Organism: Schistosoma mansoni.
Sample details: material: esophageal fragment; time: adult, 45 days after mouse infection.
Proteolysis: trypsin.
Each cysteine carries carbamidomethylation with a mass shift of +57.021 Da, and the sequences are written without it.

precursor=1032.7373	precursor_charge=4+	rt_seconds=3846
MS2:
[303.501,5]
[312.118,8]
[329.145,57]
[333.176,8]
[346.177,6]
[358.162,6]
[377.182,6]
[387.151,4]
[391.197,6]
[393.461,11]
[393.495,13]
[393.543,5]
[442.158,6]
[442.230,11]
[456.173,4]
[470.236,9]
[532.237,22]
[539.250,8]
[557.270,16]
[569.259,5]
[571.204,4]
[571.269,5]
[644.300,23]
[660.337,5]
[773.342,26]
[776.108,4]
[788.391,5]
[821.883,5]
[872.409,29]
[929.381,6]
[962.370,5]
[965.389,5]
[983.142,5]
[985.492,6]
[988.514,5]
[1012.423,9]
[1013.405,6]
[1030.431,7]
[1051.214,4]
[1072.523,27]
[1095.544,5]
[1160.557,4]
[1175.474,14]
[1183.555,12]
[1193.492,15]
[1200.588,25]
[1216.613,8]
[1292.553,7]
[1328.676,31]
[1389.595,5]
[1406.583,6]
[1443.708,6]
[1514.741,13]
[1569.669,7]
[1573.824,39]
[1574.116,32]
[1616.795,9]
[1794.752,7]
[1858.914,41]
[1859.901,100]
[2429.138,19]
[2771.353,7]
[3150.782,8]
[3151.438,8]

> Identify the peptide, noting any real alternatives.
NVDIEDNETYVNYLQEESLPFTADKQSLVESSHDAK
Estimated confidence: firm, 99%

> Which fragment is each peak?
b3-NH3 (312.118) | b3 (329.145) | y3 (333.176) | PFT internal (346.177) | DIE internal (358.162) | YVN internal (377.182) | QEE internal (387.151) | NYL internal (391.197) | b4 (442.230) | y4 (470.236) | PFTAD internal (532.237) | y5-H2O (539.250) | y5 (557.270) | b5 (571.269) | y6 (644.300) | PFTADK internal (660.337) | y7 (773.342) | y8 (872.409) | b8 (929.381) | y9 (985.492) | b9-H2O (1012.423) | b9-NH3 (1013.405) | b9 (1030.431) | y10 (1072.523) | b10-H2O (1175.474) | y11-NH3 (1183.555) | b10 (1193.492) | y11 (1200.588) | b11 (1292.553) | y12 (1328.676) | y13 (1443.708) | y14 (1514.741) | b13 (1569.669) | y17 (1859.901) | y22-NH3 (2429.138)